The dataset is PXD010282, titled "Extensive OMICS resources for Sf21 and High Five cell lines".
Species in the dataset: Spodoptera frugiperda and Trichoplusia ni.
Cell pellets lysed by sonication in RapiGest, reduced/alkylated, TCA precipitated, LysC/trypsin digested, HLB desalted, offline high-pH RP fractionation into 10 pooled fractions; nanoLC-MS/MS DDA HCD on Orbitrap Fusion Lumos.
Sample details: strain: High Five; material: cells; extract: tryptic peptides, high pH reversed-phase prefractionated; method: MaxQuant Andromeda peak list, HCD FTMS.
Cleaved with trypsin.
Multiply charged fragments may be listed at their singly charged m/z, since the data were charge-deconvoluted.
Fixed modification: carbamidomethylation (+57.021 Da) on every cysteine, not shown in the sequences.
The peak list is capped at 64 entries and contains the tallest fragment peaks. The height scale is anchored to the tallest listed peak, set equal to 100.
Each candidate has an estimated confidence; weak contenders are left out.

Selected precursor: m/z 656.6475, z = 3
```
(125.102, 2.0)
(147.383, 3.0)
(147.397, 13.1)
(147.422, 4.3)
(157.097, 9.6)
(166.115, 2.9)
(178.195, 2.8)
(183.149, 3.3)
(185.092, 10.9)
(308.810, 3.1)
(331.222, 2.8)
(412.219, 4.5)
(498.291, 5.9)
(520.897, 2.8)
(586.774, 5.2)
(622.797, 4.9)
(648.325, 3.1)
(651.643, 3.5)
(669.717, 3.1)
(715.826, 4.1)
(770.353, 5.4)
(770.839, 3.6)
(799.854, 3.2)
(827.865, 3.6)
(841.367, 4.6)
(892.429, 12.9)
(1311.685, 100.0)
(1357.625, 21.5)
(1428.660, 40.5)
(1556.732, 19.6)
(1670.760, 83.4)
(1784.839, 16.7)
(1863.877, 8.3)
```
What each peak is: 331.222 -> y2+ +RR | 166.115 -> y2++ | 586.774 -> y10++ | 1357.625 -> y12+ +NA | 1428.660 -> y13+ +A | 1556.732 -> y14+ +Q | 1670.760 -> y15+ +N | 892.429 -> y16++ +I | 185.092 -> b2+ +SP | 412.219 -> b4+ +IN | 770.353 -> y14-NH3++ | 1863.877 -> y17-NH3+ | 157.097 -> a2+
Suggested sequence: SPINQANAGPSNENQDRR (very likely, 90%)
Monoisotopic mass: 1966.9205 Da
Mass error: +0.1 ppm
Share of listed intensity explained: 54%
From protein: Uncharacterized protein DDB_G0284459-like isoform X1 (LOC113502792, A0A7E5WHX9)
Neutral mass: 1966.921 Da
Order taken from the database: S1-P2, N7-A8, G9-D16